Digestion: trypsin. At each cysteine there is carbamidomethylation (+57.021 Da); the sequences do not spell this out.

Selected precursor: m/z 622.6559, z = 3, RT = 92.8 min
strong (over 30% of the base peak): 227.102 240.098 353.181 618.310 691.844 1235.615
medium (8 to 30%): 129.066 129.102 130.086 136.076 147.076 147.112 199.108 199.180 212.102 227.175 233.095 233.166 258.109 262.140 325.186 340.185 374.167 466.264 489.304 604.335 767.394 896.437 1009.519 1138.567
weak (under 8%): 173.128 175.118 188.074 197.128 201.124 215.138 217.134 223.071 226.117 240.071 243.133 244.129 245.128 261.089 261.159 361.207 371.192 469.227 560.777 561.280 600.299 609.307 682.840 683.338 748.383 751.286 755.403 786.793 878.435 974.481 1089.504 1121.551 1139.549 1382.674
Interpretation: EQIIFPEIEYDKVDK [0.50] / EQLIFPEIEYDKVDK [0.50]
Fragment assignments (first sequence): 618.310 [y(10) 2+] | 240.098 [b(2)-H2O] | 691.844 [y(11) 2+] | 353.181 [b(3)-H2O] | 1235.615 [y(10)] | 227.102 [int. PE] | 1009.519 [y(8)] | 896.437 [y(7)] | 258.109 [b(2)] | 199.180 [int. II-CO] | 227.175 [int. II] | 129.102 [y(1)-H2O] | 767.394 [y(6)] | 233.166 [int. IF-CO] | 199.108 [int. PE-CO] | 1138.567 [y(9)] | 262.140 [y(2)] | 136.076 [imm Y] | 604.335 [y(5)] | 147.112 [y(1)] | 374.167 [int. FPE] | 489.304 [y(4)] | 340.185 [int. PEI] | 130.086 [y(1)-NH3] | 466.264 [b(4)-H2O] | 261.159 [int. IF] | 245.128 [int. FP] | 215.138 [int. EI-CO] | 371.192 [b(3)] | 469.227 [int. PEIE] | 217.134 [int. FP-CO] | 609.307 [y(10)-H2O 2+] | 683.338 [y(11)-NH3 2+] | 748.383 [y(12) 2+] | 1382.674 [y(11)] | 878.435 [y(7)-H2O] | 561.280 [y(9)-H2O 2+ M+1] | 243.133 [int. EI] | 361.207 [y(3)] | 560.777 [y(9)-H2O 2+] | 682.840 [y(11)-H2O 2+] | 244.129 [y(2)-H2O]